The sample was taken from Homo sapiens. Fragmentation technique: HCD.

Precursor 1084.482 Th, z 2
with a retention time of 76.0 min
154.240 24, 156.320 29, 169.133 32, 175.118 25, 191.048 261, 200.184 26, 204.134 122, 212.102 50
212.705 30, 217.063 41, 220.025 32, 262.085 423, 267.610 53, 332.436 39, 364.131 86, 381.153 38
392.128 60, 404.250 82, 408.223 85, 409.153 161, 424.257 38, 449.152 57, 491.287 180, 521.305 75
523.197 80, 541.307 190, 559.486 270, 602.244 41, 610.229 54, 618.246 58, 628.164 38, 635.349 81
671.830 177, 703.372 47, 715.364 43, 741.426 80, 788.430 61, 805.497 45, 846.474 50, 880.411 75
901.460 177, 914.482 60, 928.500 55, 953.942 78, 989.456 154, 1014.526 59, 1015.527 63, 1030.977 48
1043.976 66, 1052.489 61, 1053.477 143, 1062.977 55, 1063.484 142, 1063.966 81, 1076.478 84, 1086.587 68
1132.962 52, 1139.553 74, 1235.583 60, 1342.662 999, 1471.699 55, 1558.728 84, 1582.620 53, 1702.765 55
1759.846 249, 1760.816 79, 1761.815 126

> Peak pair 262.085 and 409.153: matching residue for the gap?
The step is 147.068; phenylalanine (F) has residue mass 147.068 and matches it.

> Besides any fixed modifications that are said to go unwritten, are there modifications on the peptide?
Yes: carbamylation on the N-terminus, oxidation on M1, carbamidomethylation on C10 and carbamidomethylation on C13.

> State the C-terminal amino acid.
K, that is, lysine.

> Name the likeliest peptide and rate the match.
[Carbamyl]-M[Oxidation]AFGGSSEPC[Carbamidomethyl]ALC[Carbamidomethyl]SLHSIGK
Reliability: very high

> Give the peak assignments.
{"1342.662": "y12", "262.085": "b2", "191.048": "b1", "541.307": "y5", "901.460": "y8", "671.830": "y12++", "409.153": "b3", "989.456": "y19++", "204.134": "y2", "1558.728": "y14", "404.250": "y4", "523.197": "b5", "741.426": "y7", "953.942": "y18++", "880.411": "y17++", "1015.527": "y9 M+1", "1014.526": "y9", "1471.699": "y13", "1702.765": "y16", "610.229": "b6", "602.244": "int. PC[Carbamidomethyl]ALC[Carbamidomethyl]", "381.153": "a3"}

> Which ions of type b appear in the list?
b1, b2, b3, b5 and b6.

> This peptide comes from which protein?
Macrophage migration inhibitory factor (MIF, P14174), residues 48 to 67.

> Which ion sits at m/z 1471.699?
Ion y13 is the peak at m/z 1471.699: the last 13 residues (EPCALCSLHSIGK), charge 1+.

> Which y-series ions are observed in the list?
y2, y4, y5, y7, y8, y9, y12, y13, y14, y16, y17, y18 and y19.